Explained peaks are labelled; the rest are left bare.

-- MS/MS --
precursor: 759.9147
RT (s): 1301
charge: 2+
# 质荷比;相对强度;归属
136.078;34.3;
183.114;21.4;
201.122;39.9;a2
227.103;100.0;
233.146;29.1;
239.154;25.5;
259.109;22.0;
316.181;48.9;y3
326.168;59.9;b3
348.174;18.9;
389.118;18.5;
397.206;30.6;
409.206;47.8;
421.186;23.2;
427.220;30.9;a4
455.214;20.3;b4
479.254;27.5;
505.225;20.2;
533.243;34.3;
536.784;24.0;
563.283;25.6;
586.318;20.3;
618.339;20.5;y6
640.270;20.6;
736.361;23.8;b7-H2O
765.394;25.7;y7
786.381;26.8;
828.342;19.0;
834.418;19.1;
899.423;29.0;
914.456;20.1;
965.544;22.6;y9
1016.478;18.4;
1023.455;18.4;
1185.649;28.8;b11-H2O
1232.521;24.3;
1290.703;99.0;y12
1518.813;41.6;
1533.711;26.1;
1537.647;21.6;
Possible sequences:
1. EVPEVTVFSKSPVT (confidence 99%)
Modified residues: none | Calculated mass: 1517.7977 Da | Precursor error: +11.3 ppm | Matched intensity: 34% | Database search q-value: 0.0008 | From protein: HLA class II histocompatibility antigen, DQ alpha 1 chain (HLA-DQA1, P01909) | Location: 110-123 | Species: Homo sapiens | Observed mass: 1517.815 Da

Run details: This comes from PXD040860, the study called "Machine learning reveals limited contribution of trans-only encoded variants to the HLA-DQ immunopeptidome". The sample originates from Homo sapiens. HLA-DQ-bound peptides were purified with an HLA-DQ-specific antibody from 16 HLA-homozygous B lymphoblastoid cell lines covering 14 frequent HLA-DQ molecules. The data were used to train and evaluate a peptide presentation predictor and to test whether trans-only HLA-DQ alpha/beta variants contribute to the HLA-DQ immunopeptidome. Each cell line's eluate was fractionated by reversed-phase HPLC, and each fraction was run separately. Sample details: run type: fraction series; strain: IHW09061; material: HLA-homozygous B lymphoblastoid cells; medium: RPMI with 15% fetal bovine serum and sodium pyruvate; extract: HLA-DQ-bound peptides (SPVL3 antibody affinity eluate); fraction: RP-HPLC fraction 21. No protease was added before measurement. Mass spectrometer: TripleTOF 5600.